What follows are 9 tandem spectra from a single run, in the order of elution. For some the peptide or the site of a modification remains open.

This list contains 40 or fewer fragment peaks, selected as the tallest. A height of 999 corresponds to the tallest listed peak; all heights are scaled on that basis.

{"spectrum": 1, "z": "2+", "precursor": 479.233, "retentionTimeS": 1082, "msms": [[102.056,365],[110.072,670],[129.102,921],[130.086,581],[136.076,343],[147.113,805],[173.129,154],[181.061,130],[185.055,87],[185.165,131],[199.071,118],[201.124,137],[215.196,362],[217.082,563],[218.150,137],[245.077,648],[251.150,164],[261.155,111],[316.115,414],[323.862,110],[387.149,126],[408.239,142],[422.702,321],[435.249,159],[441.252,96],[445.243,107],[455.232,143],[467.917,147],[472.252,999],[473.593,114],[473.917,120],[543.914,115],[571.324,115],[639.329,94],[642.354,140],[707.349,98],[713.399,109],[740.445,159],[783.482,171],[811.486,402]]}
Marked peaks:
147.113 y1
261.155 y2
472.252 y4
571.324 y5
642.354 y6
713.399 y7
245.077 b2
316.115 b3
387.149 b4
129.102 y1-H2O
130.086 y1-NH3
455.232 y4-NH3
217.082 a2
102.056 immonium E
Putative IDs:
1. DEAAVPNNK (fairly high, 90%)
Modifications: none
Explained intensity: 56%
Backbone bonds with an ion: 6 of 8
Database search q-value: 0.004
Taxon: Mus musculus

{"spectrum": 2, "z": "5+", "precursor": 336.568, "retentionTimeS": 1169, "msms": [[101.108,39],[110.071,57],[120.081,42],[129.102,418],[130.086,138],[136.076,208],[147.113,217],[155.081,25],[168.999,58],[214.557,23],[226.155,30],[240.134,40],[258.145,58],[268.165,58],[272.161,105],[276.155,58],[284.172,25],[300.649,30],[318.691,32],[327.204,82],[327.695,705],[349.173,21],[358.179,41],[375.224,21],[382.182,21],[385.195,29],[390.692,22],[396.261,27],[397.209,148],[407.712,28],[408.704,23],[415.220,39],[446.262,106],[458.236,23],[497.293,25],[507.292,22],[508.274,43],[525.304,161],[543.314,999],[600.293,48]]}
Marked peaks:
147.113 y1
284.172 y2
600.293 y5
300.649 y5 2+
382.182 y6 2+
358.179 b6 2+
408.704 b7 2+
458.236 b8 2+
129.102 y1-H2O
130.086 y1-NH3
349.173 b6-H2O 2+
101.108 immonium K
110.071 immonium H
136.076 immonium Y
Putative IDs:
1. TRDGERTVYCNVHK as its M+1 isotope (high, 99%)
Modifications: none
Explained intensity: 30%
Backbone bonds with an ion: 6 of 13
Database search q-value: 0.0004
Taxon: Mus musculus

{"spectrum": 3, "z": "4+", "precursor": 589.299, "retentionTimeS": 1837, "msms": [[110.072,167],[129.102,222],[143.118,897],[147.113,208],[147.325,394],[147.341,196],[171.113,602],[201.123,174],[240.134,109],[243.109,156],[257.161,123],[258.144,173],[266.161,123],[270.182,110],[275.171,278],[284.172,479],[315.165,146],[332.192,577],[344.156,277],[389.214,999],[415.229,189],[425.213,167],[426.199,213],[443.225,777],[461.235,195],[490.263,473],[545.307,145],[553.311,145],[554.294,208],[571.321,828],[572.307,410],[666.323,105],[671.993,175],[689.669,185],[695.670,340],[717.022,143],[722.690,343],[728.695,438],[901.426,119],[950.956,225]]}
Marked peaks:
147.113 y1
284.172 y2
671.993 y19 3+
695.670 y20 3+
728.695 y21 3+
171.113 b2
270.182 b3
129.102 y1-H2O
266.161 y2-H2O
143.118 a2
240.134 internal VAS-H2O
258.144 internal VAS
110.072 immonium H
Putative IDs:
1. AVVASSRLGSASSSHTSIQEN[+0.9840]HK (low, 50%)
2. something else (low, 50%)

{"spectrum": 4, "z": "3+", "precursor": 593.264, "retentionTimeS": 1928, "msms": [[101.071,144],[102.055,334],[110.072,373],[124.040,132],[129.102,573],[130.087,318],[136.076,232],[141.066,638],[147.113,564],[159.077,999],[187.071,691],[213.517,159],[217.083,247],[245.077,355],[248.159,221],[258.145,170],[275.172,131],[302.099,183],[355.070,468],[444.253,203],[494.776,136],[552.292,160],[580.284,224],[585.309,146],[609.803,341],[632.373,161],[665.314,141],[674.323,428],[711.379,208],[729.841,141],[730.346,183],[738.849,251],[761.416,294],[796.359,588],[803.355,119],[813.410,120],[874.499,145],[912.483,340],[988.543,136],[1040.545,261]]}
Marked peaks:
147.113 y1
248.159 y2
632.373 y5
761.416 y6
874.499 y7
988.543 y8
494.776 y8 2+
552.292 y9 2+
609.803 y10 2+
674.323 y11 2+
738.849 y12 2+
796.359 y13 2+
187.071 b2
302.099 b3
129.102 y1-H2O
130.087 y1-NH3
665.314 y11-H2O 2+
729.841 y12-H2O 2+
159.077 a2
217.083 internal ED-CO
245.077 internal ED
102.055 immonium E
730.346 y12-H2O 2+ isotope
Putative IDs:
1. GEDEEDN[+0.9840]NLEVRETK (high, 98%)
Modifications: deamidation on N7
Explained intensity: 65%
Backbone bonds with an ion: 11 of 14
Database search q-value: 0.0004
Taxon: Mus musculus

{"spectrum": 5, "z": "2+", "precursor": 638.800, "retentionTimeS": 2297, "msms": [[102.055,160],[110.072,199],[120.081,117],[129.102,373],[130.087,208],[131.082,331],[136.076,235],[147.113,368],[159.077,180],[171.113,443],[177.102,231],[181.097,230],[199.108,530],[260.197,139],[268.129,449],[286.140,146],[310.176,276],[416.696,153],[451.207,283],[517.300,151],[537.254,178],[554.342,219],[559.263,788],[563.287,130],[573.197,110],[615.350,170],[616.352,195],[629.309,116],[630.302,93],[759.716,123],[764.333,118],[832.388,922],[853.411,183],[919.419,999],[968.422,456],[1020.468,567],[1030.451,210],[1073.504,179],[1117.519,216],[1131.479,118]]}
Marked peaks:
147.113 y1
260.197 y2
517.300 y4
832.388 y7
416.696 y7 2+
919.419 y8
1020.468 y9
1117.519 y10
559.263 y10 2+
159.077 b2
129.102 y1-H2O
130.087 y1-NH3
451.207 y8-H2O 2+
131.082 a2
171.113 internal PT-CO
181.097 internal PT-H2O
199.108 internal PT
268.129 internal PTS-H2O
286.140 internal PTS
573.197 internal PCDQE
102.055 immonium E
Putative IDs:
1. SAPTSPCDQELK as its M+1 isotope (high, 99%)
Modifications: none
Explained intensity: 69%
Backbone bonds with an ion: 7 of 11
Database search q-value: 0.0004
Taxon: Mus musculus

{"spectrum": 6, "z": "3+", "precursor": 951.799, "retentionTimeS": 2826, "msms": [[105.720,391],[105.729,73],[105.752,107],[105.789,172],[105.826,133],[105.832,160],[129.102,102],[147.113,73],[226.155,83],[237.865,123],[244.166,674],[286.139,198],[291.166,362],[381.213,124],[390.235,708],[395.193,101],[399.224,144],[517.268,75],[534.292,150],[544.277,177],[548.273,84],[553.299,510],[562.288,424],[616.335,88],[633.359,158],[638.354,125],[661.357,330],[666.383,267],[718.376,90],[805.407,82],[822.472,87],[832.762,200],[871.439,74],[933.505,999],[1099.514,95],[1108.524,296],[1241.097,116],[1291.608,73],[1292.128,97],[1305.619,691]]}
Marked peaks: no ion series assigned
Putative IDs: no reliable match

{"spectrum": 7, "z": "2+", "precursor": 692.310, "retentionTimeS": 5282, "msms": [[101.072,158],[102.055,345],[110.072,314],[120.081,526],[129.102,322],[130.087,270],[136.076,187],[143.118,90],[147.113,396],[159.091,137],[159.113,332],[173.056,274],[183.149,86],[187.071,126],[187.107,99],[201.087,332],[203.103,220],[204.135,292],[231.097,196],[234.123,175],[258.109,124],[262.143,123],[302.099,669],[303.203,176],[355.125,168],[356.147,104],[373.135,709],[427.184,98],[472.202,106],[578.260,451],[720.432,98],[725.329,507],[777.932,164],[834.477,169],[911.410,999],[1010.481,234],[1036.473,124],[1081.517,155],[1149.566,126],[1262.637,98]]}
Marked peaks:
147.113 y1
204.135 y2
303.203 y3
578.260 y6
725.329 y7
911.410 y8
1010.481 y9
1081.517 y10
173.056 b2
302.099 b3
373.135 b4
472.202 b5
129.102 y1-H2O
130.087 y1-NH3
187.107 y2-NH3
355.125 b4-H2O
187.071 internal GE
201.087 internal EA
258.109 internal GEA
102.055 immonium E
120.081 immonium F
159.091 immonium W
Putative IDs:
1. DGEAVWFGCDVGK as its M+1 isotope (high, 99%)
Modifications: none
Explained intensity: 72%
Backbone bonds with an ion: 9 of 12
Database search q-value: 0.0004
Taxon: Mus musculus

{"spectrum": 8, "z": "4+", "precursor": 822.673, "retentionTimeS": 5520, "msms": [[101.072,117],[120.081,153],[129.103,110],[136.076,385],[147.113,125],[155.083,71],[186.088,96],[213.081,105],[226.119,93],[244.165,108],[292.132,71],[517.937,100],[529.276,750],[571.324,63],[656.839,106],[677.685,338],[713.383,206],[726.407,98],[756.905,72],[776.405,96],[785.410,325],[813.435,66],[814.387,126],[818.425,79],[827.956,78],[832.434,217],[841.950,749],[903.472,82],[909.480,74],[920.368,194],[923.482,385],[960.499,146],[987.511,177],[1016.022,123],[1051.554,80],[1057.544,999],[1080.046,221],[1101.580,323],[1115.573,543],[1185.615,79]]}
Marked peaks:
147.113 y1
244.165 y2
571.324 y6
832.434 y9
903.472 y10
960.499 y11
1057.544 y12
529.276 y12 2+
1185.615 y14
813.435 b6
656.839 b11 2+
713.383 b12 2+
756.905 b13 2+
785.410 b14 2+
841.950 b15 2+
923.482 b16 2+
987.511 b17 2+
1016.022 b18 2+
677.685 b18 3+
1051.554 b19 2+
1080.046 b20 2+
1115.573 b21 2+
776.405 b22 3+
129.103 y1-H2O
155.083 internal PG
186.088 internal QG
226.119 internal GAP
292.132 internal YQ
101.072 immonium Q
120.081 immonium F
136.076 immonium Y
Putative IDs:
1. REELERVCSPIISGLYQGAGAPGAGGFGAQAPK as its M+1 isotope (high, 99%)
Modifications: none
Explained intensity: 86%
Backbone bonds with an ion: 18 of 32
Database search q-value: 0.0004

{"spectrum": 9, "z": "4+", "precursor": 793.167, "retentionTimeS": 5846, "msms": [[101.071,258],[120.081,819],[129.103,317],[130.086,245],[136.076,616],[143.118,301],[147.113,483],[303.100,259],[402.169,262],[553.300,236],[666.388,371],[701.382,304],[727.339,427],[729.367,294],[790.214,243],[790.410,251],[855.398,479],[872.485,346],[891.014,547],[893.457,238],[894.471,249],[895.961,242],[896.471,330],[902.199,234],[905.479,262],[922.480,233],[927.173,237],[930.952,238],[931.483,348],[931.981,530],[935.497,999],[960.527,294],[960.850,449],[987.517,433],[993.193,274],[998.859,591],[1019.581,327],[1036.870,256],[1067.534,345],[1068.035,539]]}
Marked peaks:
147.113 y1
701.382 y6
935.497 y8
905.479 y16 2+
553.300 b6
666.388 b7
129.103 y1-H2O
130.086 y1-NH3
896.471 y16-H2O 2+
101.071 immonium Q
120.081 immonium F
136.076 immonium Y
Putative IDs:
1. PASTPVIFAGGQAYTIQGQYAIPHPDQLTK (low, 60%)
2. something else (low, 40%)

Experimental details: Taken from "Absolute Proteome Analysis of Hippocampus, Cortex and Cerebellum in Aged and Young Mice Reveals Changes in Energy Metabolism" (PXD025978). Organism of origin: Mus musculus. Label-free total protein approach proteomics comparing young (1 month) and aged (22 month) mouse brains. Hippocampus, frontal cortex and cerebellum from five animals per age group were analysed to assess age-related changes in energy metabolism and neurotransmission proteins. Recorded for this sample: strain: C57BL/10J; extract: SDS lysate, MED FASP LysC and trypsin digest. Digestion enzyme: trypsin. Precursors were fragmented using HCD; instrument: Q Exactive HF.